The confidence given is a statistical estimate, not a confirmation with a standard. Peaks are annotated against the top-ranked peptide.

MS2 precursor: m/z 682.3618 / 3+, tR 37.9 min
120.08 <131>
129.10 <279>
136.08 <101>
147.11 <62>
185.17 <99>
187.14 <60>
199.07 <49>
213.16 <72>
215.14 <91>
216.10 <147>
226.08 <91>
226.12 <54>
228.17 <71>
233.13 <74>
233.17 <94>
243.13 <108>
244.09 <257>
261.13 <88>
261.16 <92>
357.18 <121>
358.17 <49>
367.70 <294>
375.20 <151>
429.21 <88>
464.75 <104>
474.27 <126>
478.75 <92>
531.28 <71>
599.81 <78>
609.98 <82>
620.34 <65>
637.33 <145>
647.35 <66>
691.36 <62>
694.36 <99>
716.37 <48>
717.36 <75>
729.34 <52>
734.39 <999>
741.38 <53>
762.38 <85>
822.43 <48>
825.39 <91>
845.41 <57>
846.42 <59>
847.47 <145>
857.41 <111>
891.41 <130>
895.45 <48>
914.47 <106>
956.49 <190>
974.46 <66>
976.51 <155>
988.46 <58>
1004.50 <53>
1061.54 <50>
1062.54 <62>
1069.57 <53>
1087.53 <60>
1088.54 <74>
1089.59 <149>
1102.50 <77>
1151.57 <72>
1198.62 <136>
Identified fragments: 147.11 y1 +K | 261.16 y2 +N | 375.20 y3 +N | 474.27 y4 +V | 637.33 y5 +Y | 734.39 y6 +P | 367.70 y6^2 | 847.47 y7 +L | 976.51 y8 +E | 1089.59 y9 +L | 228.17 b2 +VK | 857.41 b7 | 429.21 b7^2 | 956.49 b8 +V | 478.75 b8^2 | 1069.57 b9 +L | 1198.62 b10 +E | 599.81 b10^2 | 129.10 y1-18 | 358.17 y3-17 | 717.36 y6-17 | 647.35 b11-18^2 | 185.17 VL-28 internal | 213.16 VL internal | 215.14 LE-28 internal | 226.12 PQ internal | 233.13 PY-28 internal | 243.13 LE internal | 261.13 PY internal | 136.08 Imm-Y
Ranking:
1. VKEPQM(ox)QVLELPYVNNK | 99%
Mods: oxidation on M6 | Error: -1.3 ppm | Taxon: Homo sapiens | Measured neutral mass: 2044.064 Da | Order taken from the database: V1-K2, E3-Q7

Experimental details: Biological source: Homo sapiens. Fragmentation mode: HCD.